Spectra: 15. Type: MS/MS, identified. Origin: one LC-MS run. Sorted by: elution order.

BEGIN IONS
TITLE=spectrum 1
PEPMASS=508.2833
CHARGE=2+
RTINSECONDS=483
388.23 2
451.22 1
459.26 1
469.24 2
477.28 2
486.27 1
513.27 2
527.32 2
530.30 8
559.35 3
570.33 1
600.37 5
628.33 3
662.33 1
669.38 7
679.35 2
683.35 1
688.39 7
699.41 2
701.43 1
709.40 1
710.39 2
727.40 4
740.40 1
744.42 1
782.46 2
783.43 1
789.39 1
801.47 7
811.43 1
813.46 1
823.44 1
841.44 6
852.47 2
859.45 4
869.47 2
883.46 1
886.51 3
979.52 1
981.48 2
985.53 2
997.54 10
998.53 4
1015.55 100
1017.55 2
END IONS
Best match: ESIRAAVNR (0.99)
Error: -4.9 ppm | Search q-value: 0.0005 | Observed mass: 1014.552 Da
Ion assignments: y3 at 388.23, y4 at 459.26, b4-17 at 469.24, b4 at 486.27, y5-17 at 513.27, y5 at 530.30, b6 at 628.33, y6-17 at 669.38, a7 at 699.41, b7-18 at 709.40, b7-17 at 710.39, b7 at 727.40, y7-17 at 782.46, a8 at 813.46, b8-18 at 823.44, b8 at 841.44, y8-17 at 869.47, y8 at 886.51, precursor at 1015.55

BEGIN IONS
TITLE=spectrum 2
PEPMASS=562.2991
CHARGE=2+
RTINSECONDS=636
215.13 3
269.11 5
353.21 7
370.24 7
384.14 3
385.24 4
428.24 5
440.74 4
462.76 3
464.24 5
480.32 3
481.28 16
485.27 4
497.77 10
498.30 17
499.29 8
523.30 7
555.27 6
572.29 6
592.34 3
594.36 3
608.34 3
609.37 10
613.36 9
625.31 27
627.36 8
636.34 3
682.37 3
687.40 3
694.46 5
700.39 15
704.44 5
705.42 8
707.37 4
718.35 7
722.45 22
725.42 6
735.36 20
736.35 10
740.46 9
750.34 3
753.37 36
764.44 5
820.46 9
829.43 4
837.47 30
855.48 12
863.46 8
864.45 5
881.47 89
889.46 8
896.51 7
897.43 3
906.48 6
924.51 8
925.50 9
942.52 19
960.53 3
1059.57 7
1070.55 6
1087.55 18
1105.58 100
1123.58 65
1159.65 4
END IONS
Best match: EIKQKIDSY (0.99)
Error: -7.5 ppm | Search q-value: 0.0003 | Observed mass: 1122.584 Da
Ion assignments: a2 at 215.13, y2 at 269.11, b3-18 at 353.21, int(IKQ) at 370.24, y3 at 384.14, b7(2+) at 428.24, b8-18(2+) at 462.76, int(QKID) at 485.27, b4 at 499.29, b5-18 at 609.37, y5 at 625.31, b6-18 at 722.45, y6-18 at 735.36, y6-17 at 736.35, b6 at 740.46, y6 at 753.37, b7-18 at 837.47, b7 at 855.48, y7-18 at 863.46, y7-17 at 864.45, y7 at 881.47, b8-18 at 924.51, b8-18 isotope at 925.50, b8 at 942.52, precursor at 1123.58

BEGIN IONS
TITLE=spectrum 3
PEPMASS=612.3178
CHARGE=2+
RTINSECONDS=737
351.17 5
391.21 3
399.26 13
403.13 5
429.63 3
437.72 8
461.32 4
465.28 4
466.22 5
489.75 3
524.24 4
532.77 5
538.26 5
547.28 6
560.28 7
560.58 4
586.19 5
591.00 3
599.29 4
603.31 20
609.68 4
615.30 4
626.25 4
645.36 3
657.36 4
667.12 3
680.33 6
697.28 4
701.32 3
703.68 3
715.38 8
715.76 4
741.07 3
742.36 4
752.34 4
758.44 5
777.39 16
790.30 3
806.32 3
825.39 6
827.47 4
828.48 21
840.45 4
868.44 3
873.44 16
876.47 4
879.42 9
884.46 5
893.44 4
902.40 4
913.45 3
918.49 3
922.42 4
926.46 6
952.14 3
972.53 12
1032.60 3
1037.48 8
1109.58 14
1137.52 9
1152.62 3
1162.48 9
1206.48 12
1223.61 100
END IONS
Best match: NHVDGSSKPAVL (0.99)
Error: -7.8 ppm | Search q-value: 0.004 | Observed mass: 1222.621 Da
Ion assignments: b3 at 351.17, y4 at 399.26, b11-17(2+) at 538.26, precursor-18(2+) at 603.31, b7 at 697.28, y8 at 758.44, b8 at 825.39, y9 at 873.44, b9 at 922.42, y10 at 972.53, y11 at 1109.58, precursor at 1223.61

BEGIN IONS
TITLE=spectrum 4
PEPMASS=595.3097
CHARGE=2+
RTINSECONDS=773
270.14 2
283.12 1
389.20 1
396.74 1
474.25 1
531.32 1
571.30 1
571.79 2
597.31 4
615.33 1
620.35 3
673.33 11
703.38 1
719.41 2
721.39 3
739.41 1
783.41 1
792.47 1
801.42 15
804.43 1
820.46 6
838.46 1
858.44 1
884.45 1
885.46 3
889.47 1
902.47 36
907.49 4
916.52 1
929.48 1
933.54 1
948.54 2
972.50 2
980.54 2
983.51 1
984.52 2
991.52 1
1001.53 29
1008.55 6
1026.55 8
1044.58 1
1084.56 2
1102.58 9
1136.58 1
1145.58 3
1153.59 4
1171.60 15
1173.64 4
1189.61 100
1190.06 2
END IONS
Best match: STVTKRFSTY (0.99)
Error: -7.6 ppm | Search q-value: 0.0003 | Observed mass: 1188.605 Da
Ion assignments: b3-18 at 270.14, b4 at 389.20, y5 at 673.33, y6-18 at 783.41, a7 at 792.47, y6 at 801.42, b7 at 820.46, y7-18 at 884.45, b8-18 at 889.47, y7 at 902.47, b8 at 907.49, a9 at 980.54, y8-18 at 983.51, b9-17 at 991.52, y8 at 1001.53, b9 at 1008.55, y9-18 at 1084.56, y9 at 1102.58, precursor at 1189.61

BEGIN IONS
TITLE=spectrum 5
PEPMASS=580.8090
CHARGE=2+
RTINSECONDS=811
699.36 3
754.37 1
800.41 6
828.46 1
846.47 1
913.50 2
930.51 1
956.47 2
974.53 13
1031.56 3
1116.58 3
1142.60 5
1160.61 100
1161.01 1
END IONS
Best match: ETITARRQW (0.90)
Error: -5.5 ppm | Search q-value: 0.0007 | Observed mass: 1159.603 Da
Ion assignments: y5-17 at 699.36, y6-17 at 800.41, b7 at 828.46, y7-17 at 913.50, y7 at 930.51, y8 at 1031.56, precursor at 1160.61

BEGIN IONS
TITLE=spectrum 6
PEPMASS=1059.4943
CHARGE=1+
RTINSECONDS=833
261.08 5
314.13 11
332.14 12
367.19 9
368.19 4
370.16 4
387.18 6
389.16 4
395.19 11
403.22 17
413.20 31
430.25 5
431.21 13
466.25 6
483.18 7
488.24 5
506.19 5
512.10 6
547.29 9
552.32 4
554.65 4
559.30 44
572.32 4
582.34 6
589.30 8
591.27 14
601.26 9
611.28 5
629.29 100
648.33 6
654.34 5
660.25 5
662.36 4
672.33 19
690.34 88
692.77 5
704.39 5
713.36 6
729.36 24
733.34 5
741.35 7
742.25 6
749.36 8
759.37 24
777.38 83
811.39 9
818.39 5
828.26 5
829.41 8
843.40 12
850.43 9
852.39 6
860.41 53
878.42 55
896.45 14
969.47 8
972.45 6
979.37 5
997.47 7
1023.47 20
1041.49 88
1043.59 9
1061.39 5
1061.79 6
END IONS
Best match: ETTVKMSTY (0.99)
Error: -7.9 ppm | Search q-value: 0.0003 | Observed mass: 1058.487 Da
Ion assignments: b3 at 332.14, y3 at 370.16, a4 at 403.22, b4-18 at 413.20, b4 at 431.21, b5 at 559.30, y5-18 at 611.28, y5 at 629.29, b6-18 at 672.33, b6 at 690.34, b7-18 at 759.37, b7 at 777.38, y7-18 at 811.39, y7 at 829.41, a8 at 850.43, b8-18 at 860.41, b8 at 878.42, precursor-18 at 1041.49

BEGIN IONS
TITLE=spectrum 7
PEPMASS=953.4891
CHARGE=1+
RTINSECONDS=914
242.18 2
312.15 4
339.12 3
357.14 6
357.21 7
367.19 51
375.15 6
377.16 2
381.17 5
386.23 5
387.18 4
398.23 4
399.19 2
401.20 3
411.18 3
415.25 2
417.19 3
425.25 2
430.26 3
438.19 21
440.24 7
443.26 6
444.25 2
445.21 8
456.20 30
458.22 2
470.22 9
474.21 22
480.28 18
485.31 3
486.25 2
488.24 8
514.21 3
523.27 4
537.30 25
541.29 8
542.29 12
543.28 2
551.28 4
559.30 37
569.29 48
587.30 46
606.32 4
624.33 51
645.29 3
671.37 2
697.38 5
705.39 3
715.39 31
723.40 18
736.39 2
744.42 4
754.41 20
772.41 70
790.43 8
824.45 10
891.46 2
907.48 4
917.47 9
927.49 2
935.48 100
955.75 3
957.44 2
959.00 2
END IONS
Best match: ETVSGLKGY (0.99)
Error: -5.0 ppm | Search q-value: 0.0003 | Observed mass: 952.482 Da
Ion assignments: int(LK) at 242.18, int(VSGL) at 357.21, y3 at 367.19, int(SGLK) at 386.23, b4-18 at 399.19, b4 at 417.19, b5-18 at 456.20, b5 at 474.21, y4 at 480.28, y5 at 537.30, a6 at 559.30, b6-18 at 569.29, b6 at 587.30, y6-18 at 606.32, y6 at 624.33, b7-18 at 697.38, y7-18 at 705.39, b7 at 715.39, y7 at 723.40, a8 at 744.42, b8-18 at 754.41, b8 at 772.41, y8 at 824.45, precursor-18 at 935.48

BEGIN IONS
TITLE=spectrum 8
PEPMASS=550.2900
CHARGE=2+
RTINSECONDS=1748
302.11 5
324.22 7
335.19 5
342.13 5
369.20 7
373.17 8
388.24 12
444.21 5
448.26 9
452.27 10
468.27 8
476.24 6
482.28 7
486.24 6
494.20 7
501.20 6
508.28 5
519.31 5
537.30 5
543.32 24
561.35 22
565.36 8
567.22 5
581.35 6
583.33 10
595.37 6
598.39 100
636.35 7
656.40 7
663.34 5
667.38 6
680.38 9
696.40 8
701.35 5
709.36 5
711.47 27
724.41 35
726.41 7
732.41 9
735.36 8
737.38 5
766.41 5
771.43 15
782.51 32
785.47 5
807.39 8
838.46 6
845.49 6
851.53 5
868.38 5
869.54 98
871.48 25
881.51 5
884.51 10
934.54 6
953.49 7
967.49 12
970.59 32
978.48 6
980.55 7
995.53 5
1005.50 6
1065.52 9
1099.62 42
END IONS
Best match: NNFYILTSK (0.90)
Error: -5.0 ppm | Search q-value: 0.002 | Observed mass: 1098.565 Da
Ion assignments: y3 at 335.19, y4 at 448.26, y5 at 561.35, y6 at 724.41, y7 at 871.48, b8 at 953.49

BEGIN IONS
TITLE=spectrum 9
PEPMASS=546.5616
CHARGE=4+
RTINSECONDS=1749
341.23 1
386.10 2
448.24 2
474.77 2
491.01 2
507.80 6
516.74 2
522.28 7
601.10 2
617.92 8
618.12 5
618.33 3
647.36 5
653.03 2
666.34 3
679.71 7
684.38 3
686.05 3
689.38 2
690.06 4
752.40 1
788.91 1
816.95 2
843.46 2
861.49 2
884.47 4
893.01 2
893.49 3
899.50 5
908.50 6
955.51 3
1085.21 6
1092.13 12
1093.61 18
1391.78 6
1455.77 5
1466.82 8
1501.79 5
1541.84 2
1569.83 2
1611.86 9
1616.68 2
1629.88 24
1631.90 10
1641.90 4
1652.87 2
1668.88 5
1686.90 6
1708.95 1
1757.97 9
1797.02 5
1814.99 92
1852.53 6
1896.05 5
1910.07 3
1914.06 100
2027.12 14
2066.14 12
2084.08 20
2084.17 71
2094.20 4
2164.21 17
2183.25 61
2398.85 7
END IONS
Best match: VGIVGKYGTRYGASLRKMVK (0.90)
Error: -10.8 ppm | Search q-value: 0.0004 | Observed mass: 2182.217 Da
Ion assignments: b19(3+) at 679.71, y16-17(2+) at 899.50, precursor(2+) at 1092.13, y13 at 1466.82, y14-18 at 1611.86, y14 at 1629.88, y15 at 1757.97, y16 at 1814.99, y17-18 at 1896.05, y17 at 1914.06, y18 at 2027.12, y19-18 at 2066.14, y19 at 2084.17, precursor at 2183.25

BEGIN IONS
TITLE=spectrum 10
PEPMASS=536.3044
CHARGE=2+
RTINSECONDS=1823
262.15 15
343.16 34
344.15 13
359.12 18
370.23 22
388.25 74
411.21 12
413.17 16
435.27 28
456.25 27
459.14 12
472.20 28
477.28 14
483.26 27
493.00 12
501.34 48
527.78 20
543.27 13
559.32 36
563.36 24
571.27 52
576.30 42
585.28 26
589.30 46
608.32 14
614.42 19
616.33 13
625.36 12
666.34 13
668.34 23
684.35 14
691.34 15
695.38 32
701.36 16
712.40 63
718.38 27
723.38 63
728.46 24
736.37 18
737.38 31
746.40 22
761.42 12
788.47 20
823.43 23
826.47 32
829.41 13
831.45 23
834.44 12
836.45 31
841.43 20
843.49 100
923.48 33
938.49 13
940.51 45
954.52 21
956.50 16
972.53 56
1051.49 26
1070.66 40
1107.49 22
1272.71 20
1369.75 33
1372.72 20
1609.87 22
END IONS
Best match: VEDNLIKQL (0.99)
Error: -2.7 ppm | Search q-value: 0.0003 | Observed mass: 1070.594 Da
Ion assignments: int(DNL) at 343.16, int(EDN) at 359.12, y3 at 388.25, int(EDNL) at 472.20, y4 at 501.34, precursor-17(2+) at 527.78, a5 at 543.27, b5 at 571.27, y5 at 614.42, b6-18 at 666.34, b6 at 684.35, y6 at 728.46, y7-17 at 826.47, y7 at 843.49, b8-17 at 923.48, b8 at 940.51, y8-18 at 954.52, y8 at 972.53

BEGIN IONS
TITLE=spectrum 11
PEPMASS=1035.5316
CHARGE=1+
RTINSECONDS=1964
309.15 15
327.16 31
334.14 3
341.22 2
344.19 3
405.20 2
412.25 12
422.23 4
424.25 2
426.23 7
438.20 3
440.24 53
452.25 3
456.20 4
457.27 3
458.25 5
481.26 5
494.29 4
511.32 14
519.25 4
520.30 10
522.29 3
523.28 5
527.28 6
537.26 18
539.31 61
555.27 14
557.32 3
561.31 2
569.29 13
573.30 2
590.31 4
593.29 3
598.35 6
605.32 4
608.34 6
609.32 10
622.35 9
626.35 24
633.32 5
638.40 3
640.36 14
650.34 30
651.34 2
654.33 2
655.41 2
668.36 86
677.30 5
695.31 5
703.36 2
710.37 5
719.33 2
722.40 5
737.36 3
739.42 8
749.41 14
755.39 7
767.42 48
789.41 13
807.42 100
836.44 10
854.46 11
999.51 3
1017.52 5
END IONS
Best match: EVPTQLVSY (0.99)
Error: -4.0 ppm | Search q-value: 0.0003 | Observed mass: 1034.524 Da
Ion assignments: int(PTQ-18) at 309.15, int(PTQ) at 327.16, int(QLV) at 341.22, int(VPTQ) at 426.23, int(PTQL) at 440.24, a5 at 527.28, b5-18 at 537.26, int(PTQLV) at 539.31, b5 at 555.27, y5 at 609.32, int(PTQLVS) at 626.35, a6 at 640.36, b6-18 at 650.34, b6-18 isotope at 651.34, b6 at 668.36, y6 at 710.37, a7 at 739.42, b7 at 767.42, y7-18 at 789.41, y7 at 807.42, b8-18 at 836.44, b8 at 854.46, precursor-18 at 1017.52

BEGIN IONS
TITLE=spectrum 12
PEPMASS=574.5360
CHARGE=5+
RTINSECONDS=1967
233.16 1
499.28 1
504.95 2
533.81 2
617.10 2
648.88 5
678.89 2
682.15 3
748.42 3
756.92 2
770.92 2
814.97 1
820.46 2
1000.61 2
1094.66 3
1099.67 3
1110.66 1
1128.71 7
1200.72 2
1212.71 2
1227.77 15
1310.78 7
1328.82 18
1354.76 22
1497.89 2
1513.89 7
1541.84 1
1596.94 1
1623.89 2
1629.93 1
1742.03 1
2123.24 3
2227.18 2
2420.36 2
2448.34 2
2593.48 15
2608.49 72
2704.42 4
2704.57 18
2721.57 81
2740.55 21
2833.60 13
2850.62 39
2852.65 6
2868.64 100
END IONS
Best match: FLSKRNPRQINWTVLYRRKHKK (0.90)
Error: -6.5 ppm | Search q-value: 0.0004 | Observed mass: 2867.644 Da
Ion assignments: a2 at 233.16, b12(2+) at 770.92, y12(2+) at 814.97, y8 at 1128.71, y9 at 1227.77, y10 at 1328.82, b11 at 1354.76, y11-17 at 1497.89, b13-18 at 1623.89, y13 at 1742.03, y16 at 2123.24, y20 at 2608.49, b21-18 at 2704.57, y21 at 2721.57, precursor at 2868.64

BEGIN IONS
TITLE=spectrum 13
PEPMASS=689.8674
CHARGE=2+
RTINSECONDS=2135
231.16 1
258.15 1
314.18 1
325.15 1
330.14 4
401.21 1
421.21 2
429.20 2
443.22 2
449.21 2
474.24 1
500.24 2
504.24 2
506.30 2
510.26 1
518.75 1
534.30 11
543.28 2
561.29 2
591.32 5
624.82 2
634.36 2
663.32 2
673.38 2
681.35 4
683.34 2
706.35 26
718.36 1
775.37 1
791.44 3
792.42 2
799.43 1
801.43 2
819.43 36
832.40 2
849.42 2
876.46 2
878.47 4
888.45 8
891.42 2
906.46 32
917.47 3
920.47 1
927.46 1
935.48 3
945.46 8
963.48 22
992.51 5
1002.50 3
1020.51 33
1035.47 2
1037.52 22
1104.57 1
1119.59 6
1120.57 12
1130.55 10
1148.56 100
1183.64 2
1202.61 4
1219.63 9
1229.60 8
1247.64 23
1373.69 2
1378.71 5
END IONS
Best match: TRYLGDLSGGQVL (0.99)
Error: -3.6 ppm | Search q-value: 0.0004 | Observed mass: 1377.720 Da
Ion assignments: b2 at 258.15, int(SGGQ) at 330.14, b7-18(2+) at 401.21, b3 at 421.21, a4 at 506.30, b4 at 534.30, y6-17 at 543.28, b5 at 591.32, y7 at 673.38, precursor-17(2+) at 681.35, b6 at 706.35, a7 at 791.44, b7-18 at 801.43, b7 at 819.43, a8 at 878.47, b8-18 at 888.45, b8 at 906.46, a9 at 935.48, b9-18 at 945.46, b9 at 963.48, a10 at 992.51, b10-18 at 1002.50, b10 at 1020.51, y11-17 at 1104.57, a11 at 1120.57, b11-18 at 1130.55, b11 at 1148.56, a12 at 1219.63, b12-18 at 1229.60, b12 at 1247.64, precursor at 1378.71

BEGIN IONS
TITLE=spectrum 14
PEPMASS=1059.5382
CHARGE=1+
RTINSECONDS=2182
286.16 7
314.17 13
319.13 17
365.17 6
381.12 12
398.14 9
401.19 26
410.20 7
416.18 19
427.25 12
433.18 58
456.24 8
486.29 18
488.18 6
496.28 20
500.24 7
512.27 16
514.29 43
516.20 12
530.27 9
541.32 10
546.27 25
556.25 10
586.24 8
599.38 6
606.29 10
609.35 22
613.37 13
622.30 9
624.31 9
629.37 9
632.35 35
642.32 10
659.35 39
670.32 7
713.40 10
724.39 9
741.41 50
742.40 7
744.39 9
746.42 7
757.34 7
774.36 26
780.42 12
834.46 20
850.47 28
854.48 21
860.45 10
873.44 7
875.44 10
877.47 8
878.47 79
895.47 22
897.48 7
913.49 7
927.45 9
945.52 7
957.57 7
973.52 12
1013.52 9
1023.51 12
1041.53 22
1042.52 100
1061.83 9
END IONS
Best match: SVVDLINHY (0.99)
Error: -8.2 ppm | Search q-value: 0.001 | Observed mass: 1058.531 Da
Ion assignments: int(VVD) at 314.17, y2 at 319.13, b4 at 401.19, int(VVDL) at 427.25, y3 at 433.18, int(DLIN) at 456.24, a5 at 486.29, b5-18 at 496.28, b5 at 514.29, y4 at 546.27, b6-18 at 609.35, y5-17 at 642.32, y5 at 659.35, b7-17 at 724.39, b7 at 741.41, b7 isotope at 742.40, y6-17 at 757.34, y6 at 774.36, a8 at 850.47, b8-18 at 860.45, y7 at 873.44, b8 at 878.47, precursor-18 at 1041.53, precursor-17 at 1042.52

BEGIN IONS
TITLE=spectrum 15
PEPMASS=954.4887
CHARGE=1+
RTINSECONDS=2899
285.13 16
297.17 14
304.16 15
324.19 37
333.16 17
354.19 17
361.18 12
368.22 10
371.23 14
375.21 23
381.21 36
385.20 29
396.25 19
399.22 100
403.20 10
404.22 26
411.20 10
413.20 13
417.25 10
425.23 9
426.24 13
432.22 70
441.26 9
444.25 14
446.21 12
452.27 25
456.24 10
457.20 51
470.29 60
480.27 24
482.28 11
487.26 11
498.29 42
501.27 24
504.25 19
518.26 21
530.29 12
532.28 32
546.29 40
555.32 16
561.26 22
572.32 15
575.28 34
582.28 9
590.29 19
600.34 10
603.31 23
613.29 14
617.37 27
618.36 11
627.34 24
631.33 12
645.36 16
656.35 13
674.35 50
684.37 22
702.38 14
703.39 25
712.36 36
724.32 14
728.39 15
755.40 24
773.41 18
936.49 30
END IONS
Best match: ELVGVFGAY (0.99)
Error: -4.6 ppm | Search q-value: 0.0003 | Observed mass: 953.481 Da
Ion assignments: int(GVFG) at 361.18, a4 at 371.23, b4-18 at 381.21, b4 at 399.22, y4 at 457.20, a5 at 470.29, b5-18 at 480.27, b5 at 498.29, y6 at 613.29, b6-18 at 627.34, b6 at 645.36, b7-18 at 684.37, b7 at 702.38, y7 at 712.36, b8-18 at 755.40, b8 at 773.41, precursor-18 at 936.49

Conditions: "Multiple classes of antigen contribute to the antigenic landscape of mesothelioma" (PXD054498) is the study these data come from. Biological source: Homo sapiens. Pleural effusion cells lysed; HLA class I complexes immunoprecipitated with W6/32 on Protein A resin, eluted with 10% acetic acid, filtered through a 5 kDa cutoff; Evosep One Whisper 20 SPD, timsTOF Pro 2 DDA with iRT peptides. Experimental condition: material: pleural effusion cells; clinical group: epithelioid malignant pleural mesothelioma; extract: HLA class I peptides (W6/32 immunoprecipitation). Sample preparation did not include digestion with a protease. The mass spectrometer used for acquisition was Bruker Daltonics timsTOF series.